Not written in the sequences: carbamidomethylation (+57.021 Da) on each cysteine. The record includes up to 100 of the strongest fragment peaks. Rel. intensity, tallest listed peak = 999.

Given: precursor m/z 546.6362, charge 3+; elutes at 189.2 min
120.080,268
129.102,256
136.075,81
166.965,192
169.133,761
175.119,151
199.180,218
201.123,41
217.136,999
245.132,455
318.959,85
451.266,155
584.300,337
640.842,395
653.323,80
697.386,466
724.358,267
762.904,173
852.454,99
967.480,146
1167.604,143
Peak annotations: 175.119 is y1 +R, 451.266 is y3 +YL, 653.323 is y5 +SD, 724.358 is y6 +A, 852.454 is y7 +K, 967.480 is y8 +D, 1167.604 is y10 +SL, 584.300 is y10(2+), 640.842 is y11(2+) +L, 697.386 is y12(2+) +L, 762.904 is y13(2+) +M, 245.132 is b2 +IM, 217.136 is a2, 201.123 is LS internal, 136.075 is imm(Y)
Putative peptide: IMLLSLDKASDYLR
Confidence in the match: likely
Could also be: LMLLSLDKASDYLR - unlikely
Mass alone cannot separate the I and L versions.
Neutral mass: 1636.887 Da

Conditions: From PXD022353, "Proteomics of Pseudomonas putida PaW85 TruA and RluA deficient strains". The sample analysed here came from Pseudomonas putida KT2440. Recorded for this sample: strain: PaW85 (KT2440 isogenic); material: whole cells; genotype: truA deletion; medium: M9 glucose + casamino acids; time: mid-log phase. Protein digestion was performed with trypsin. Data acquired on LTQ Orbitrap XL.